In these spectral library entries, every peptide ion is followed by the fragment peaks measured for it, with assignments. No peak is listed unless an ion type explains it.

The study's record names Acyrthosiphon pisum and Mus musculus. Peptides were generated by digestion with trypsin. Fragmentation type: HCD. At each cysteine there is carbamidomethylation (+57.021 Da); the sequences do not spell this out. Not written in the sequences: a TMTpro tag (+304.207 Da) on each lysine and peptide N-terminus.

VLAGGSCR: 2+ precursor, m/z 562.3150
112.0869 23 imm(R-NH3)
158.0924 36 y1-NH3
175.1190 100 y1
305.2145 41 intact tag
318.1232 63 y2-NH3
335.1497 13 y2
376.2881 39 a1
404.2831 75 b1
405.1555 14 y3-NH3
517.3671 44 b2
519.1981 26 y5-NH3
536.2245 24 y5
553.3097 9 prec-H2O++
588.4040 40 b3
590.2355 22 y6-NH3
607.2620 38 y6
645.4261 22 b4
702.4473 34 b5
703.3192 21 y7-NH3
720.3455 88 y7
761.4844 13 a6
771.4675 12 b6-H2O
789.4789 32 b6
How sure: 99%